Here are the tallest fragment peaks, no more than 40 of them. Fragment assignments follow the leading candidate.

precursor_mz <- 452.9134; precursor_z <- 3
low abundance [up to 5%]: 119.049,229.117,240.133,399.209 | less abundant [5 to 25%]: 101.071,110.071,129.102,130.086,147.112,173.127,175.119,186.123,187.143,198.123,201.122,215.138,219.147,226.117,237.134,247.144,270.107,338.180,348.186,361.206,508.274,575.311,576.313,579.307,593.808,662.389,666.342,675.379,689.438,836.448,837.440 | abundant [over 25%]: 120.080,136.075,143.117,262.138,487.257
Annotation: 110.071 Imm-H | 120.080 Imm-F | 129.102 y1-H2O | 130.086 y1-NH3 | 143.117 a1 | 147.112 y1 | 173.127 internal LS-CO | 201.122 internal LS | 219.147 internal FV-CO | 237.134 internal VH | 247.144 internal FV | 262.138 y2 | 361.206 y3 | 487.257 y9++ | 508.274 y4 | 579.307 y5 | 593.808 y11++ | 666.342 y6 | 836.448 y8
Assignment: (cam)-LNVHGLSAFVDK
Probability: 85%
Close rivals: none in contention
Formula: C61H97N17O18; Theoretical neutral mass: 1355.7197 Da; Error: -1.0 ppm; Intensity explained: 68%; Bonds covered: 9 of 11; Order not shown by the fragments: N2-V3, G5-L6

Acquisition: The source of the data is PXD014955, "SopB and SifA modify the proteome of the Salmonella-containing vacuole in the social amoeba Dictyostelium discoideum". Species listed for the study: Dictyostelium discoideum and Salmonella enterica subsp. enterica serovar Typhimurium str. 14028S. Vacuole-enriched fractions run on NuPAGE 4-12% gel, each lane cut into 10 slices, reduced, alkylated, in-gel trypsin digestion, C18 desalting; nano-LC (EASY-nLC 1000, 15 cm C18, 30 min gradient) on Q Exactive Plus, DDA top-10 HCD. The proteins were cleaved with trypsin. Peptide fragmentation: HCD.